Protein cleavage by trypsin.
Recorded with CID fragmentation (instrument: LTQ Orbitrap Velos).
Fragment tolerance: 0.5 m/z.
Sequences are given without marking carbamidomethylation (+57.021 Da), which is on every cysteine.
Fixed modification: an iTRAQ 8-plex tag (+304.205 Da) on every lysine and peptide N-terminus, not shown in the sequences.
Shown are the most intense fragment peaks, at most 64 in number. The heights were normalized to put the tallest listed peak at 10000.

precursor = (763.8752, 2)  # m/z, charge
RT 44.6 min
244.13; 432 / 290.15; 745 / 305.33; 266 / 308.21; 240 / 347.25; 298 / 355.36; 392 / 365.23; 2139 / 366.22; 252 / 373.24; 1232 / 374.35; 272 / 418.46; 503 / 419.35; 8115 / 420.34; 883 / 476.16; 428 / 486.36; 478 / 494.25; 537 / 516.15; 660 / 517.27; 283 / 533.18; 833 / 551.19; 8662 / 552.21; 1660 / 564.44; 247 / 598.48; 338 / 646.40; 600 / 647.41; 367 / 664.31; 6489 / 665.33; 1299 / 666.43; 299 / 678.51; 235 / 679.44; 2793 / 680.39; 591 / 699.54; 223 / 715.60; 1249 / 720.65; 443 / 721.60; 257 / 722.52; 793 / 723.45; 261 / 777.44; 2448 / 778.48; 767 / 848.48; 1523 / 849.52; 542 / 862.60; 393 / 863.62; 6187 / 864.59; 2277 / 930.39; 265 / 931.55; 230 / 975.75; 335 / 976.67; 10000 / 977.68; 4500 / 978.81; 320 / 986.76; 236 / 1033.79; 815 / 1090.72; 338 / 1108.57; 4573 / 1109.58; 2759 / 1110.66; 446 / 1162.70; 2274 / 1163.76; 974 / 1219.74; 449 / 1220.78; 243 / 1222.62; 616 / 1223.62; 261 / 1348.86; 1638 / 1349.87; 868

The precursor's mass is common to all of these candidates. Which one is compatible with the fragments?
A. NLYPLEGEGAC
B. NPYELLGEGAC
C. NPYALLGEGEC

C
A count of matched b and y ions gives 4 for A, 7 for B and 17 for C.

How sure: almost certain
Fragment matches:
290.15	y2-H2O
308.21	y2
347.25	y3-H2O
365.23	y3
366.22	y3 isotope
419.35	b1
420.34	b1 isotope
476.16	y4-H2O
494.25	y4
533.18	y5-H2O
551.19	y5
552.21	y5 isotope
646.40	y6-H2O
664.31	y6
665.33	y6 isotope
679.44	b3
680.39	b3 isotope
722.52	a4
777.44	y7
778.48	y7 isotope
848.48	y8
849.52	y8 isotope
863.62	b5
864.59	b5 isotope
976.67	b6
977.68	b6 isotope
1033.79	b7
1090.72	y10-H2O
1108.57	y10
1109.58	y10 isotope
1162.70	b8
1163.76	b8 isotope
1219.74	b9
1220.78	b9 isotope
1348.86	b10
1349.87	b10 isotope